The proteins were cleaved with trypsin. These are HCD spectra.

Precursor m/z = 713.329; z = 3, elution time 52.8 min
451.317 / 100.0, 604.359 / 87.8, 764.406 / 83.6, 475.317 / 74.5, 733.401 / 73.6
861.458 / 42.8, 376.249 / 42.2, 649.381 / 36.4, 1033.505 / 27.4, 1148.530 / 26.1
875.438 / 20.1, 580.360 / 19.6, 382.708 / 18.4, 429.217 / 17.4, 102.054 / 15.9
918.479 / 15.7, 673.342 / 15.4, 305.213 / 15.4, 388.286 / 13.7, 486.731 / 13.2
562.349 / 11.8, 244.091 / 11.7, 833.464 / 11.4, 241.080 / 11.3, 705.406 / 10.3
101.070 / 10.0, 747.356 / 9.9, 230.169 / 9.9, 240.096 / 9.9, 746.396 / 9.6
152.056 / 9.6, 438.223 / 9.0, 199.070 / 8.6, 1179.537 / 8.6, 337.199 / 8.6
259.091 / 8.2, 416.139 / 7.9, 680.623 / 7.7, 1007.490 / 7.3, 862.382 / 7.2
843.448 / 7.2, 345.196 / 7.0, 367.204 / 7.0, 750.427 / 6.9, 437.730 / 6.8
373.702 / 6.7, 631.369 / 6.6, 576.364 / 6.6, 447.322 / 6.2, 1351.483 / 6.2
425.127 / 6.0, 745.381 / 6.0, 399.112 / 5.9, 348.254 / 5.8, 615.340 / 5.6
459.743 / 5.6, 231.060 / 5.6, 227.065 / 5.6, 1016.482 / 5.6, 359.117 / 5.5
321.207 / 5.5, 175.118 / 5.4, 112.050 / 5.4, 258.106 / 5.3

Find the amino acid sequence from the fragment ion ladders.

For the precursor at m/z 713.329 in charge state 3+, the neutral mass is 2136.965 Da.

y ladder as read from the C-terminus, with water plus a proton (19.018) as the base:
y1 451.317: +432.299 = K(+304.21)
y2 580.360: +129.043 = E
y3 747.356: +166.996 = S(+79.97)
y4 862.382: +115.026 = D
Difference between MH+ and the last y ion: 1275.59 = a gap, not read here

b fragments, read from the N-terminus, starting with one proton (1.007):
b1 376.249: +375.242 = A with the terminal +304.21
b2 475.317: +99.068 = V
b3 604.359: +129.042 = E
b4 733.401: +129.042 = E
b5 861.458: +128.057 = Q
b6 918.479: +57.021 = G
b7 1033.505: +115.026 = D
b8 1148.530: +115.025 = D

From b 1148.530, y 862.382 and the neutral mass: 128.07 = Q

The peptide in the match is (tmtpro)-AVEEQGDDQDS(ph)EK(tmtpro), at 2136.971 Da by calculation.

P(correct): 0.99
Assignments: immonium Q (101.070) | immonium E (102.054) | DD internal (231.060) | EQ-H2O internal (240.096) | EE-H2O internal (241.080) | DQ internal (244.091) | EQ internal (258.106) | EE internal (259.091) | intact tag (305.213) | a1 (348.254) | DDQ internal (359.117) | b1 (376.249) | y4-H3PO4++ (382.708) | QGDD internal (416.139) | a2 (447.322) | y1 (451.317) | b2 (475.317) | y2-H2O (562.349) | a3 (576.364) | y2 (580.360) | b3 (604.359) | y3-H3PO4 (649.381) | a4 (705.406) | b4 (733.401) | y3 (747.356) | y4-H3PO4 (764.406) | a5 (833.464) | b5-H2O (843.448) | b5 (861.458) | y4 (862.382) | b6 (918.479) | y6-H3PO4 (1007.490) | b7-NH3 (1016.482) | b7 (1033.505) | b8 (1148.530) | y8-H3PO4 (1179.537)